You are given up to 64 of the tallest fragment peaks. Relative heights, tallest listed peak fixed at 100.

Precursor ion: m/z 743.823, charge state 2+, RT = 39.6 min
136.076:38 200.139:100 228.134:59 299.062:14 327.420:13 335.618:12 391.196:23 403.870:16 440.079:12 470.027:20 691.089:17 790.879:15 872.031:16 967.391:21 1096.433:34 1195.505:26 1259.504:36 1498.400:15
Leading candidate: NLYEDGDEEM[Oxidation]KK
Assignment confidence: 90%
Molecular formula: C61H95N15O26S; Intensity explained: 69%; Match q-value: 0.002; Neutral mass: 1485.631 Da
Fragment annotation: 200.139: a2+; 228.134: b2+; 136.076: imm(Y); 1259.504: y10+; 1096.433: y9+; 1195.505: y10-CH4SO+; 391.196: b3+; 967.391: y8+

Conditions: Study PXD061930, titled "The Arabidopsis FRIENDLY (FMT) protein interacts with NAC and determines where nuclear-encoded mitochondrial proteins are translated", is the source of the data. Sampled organism(s): Arabidopsis thaliana. Conditions of this sample: material: seedlings; time: 8 days growth, 6 h biotin labelling; medium: liquid medium; extract: streptavidin-purified biotinylated proteins, on-bead trypsin digest. The digestion used trypsin. Note that the instrument was Q Exactive Plus.